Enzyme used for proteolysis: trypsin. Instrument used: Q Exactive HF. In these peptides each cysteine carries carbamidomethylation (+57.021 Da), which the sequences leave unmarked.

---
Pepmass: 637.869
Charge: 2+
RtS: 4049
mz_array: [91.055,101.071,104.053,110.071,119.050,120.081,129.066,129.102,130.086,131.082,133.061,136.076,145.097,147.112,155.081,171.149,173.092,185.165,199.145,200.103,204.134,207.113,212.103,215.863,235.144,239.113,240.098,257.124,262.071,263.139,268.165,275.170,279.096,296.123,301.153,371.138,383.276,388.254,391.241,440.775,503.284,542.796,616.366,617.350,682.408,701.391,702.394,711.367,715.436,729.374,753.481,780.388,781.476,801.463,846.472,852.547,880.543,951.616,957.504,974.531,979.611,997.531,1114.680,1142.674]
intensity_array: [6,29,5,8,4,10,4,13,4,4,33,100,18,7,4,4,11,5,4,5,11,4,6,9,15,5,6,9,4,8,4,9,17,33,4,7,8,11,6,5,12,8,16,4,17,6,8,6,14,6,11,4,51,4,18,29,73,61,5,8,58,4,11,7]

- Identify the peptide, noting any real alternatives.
  LLRPAMVVVYN
Estimated confidence: firm
Lower-ranked matches: none

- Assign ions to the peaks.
  104.05 (M immonium); 133.06 (y1+); 136.08 (Y immonium); 171.15 (internal-VV-CO); 199.15 (internal-VV); 235.14 (internal-VY-CO); 263.14 (internal-VY); 279.10 (y2-NH3+); 296.12 (y2+); 383.28 (b3+); 391.24 (b7++); 440.78 (b8++); 682.41 (b6+); 753.48 (a7+); 781.48 (b7+); 852.55 (a8+); 880.54 (b8+); 951.62 (a9+); 979.61 (b9+); 1114.68 (a10+); 1142.67 (b10+)

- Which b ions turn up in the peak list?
  b3, b6, b7, b8, b9 and b10.